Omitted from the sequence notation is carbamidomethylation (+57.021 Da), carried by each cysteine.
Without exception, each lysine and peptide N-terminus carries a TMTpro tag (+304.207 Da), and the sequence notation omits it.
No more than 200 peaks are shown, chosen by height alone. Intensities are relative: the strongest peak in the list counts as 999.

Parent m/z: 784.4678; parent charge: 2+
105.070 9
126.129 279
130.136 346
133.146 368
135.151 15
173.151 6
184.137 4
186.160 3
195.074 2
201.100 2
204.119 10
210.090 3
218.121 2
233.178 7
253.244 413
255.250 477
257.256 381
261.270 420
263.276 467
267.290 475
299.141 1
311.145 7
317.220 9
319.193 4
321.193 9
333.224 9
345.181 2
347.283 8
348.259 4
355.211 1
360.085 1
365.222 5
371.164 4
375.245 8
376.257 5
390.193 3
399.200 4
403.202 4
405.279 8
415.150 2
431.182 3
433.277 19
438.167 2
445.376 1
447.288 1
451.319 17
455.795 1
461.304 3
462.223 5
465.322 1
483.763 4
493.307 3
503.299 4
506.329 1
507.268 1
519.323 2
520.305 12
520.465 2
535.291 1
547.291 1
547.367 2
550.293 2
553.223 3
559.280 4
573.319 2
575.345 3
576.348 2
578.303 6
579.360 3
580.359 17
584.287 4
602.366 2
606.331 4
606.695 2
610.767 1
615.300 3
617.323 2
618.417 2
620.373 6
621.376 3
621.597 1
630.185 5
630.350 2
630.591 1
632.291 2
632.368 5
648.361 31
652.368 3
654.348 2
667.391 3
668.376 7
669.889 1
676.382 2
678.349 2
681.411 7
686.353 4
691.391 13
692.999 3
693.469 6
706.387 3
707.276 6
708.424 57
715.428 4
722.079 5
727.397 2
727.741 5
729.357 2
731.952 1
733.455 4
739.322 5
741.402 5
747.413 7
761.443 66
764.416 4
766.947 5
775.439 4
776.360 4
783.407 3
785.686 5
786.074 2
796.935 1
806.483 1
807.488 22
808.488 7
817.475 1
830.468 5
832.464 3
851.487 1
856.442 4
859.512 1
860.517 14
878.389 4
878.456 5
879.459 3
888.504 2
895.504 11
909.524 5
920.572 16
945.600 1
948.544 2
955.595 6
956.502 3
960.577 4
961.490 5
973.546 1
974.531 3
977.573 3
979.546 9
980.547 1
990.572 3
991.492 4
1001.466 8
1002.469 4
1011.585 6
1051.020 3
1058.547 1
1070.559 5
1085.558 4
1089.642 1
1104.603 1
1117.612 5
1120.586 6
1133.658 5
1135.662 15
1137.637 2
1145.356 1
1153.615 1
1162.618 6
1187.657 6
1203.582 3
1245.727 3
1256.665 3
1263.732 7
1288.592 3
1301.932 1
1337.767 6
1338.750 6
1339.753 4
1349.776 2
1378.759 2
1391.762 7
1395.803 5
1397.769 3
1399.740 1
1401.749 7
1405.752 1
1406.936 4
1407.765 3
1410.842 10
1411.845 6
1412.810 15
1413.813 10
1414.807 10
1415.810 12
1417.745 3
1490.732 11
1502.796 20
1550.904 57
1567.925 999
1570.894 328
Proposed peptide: QSQLVQEK
Certainty: strong, 90%
Modified residues: only the fixed ones; Calculated mass: 1566.9227 Da; Intensity explained: 39%; Bonds covered: 7 of 7; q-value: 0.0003; Source protein: Alpha-taxilin (Txlna, G3H949); Measured neutral mass: 1566.921 Da; Residues the ladder does not order: none
Fragment ions:
  451.319 y1
  580.359 y2
  708.424 y3
  807.488 y4
  920.572 y5
  1135.662 y7
  433.277 b1
  520.305 b2
  648.361 b3
  761.443 b4
  860.517 b5
  1117.612 b7
  691.391 y3-NH3
  630.350 b3-H2O
  405.279 a1
  620.373 a3
  733.455 a4
  1567.925 prec
  126.129 reporter ion
  130.136 reporter ion
  133.146 reporter ion
  135.151 reporter ion
  621.376 a3 13C
  808.488 y4 13C

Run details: This one is from Cricetulus griseus. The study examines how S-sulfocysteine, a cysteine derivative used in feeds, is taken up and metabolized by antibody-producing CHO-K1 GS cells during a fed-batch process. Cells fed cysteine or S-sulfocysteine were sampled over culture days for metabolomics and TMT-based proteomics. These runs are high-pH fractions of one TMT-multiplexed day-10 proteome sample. Experimental condition: run type: fraction series; strain: CHO-K1 GS; material: cells; extract: tryptic peptides, high pH reversed-phase fraction; fraction: fraction 2. The protease used was trypsin. The spectra were recorded on timsTOF Pro.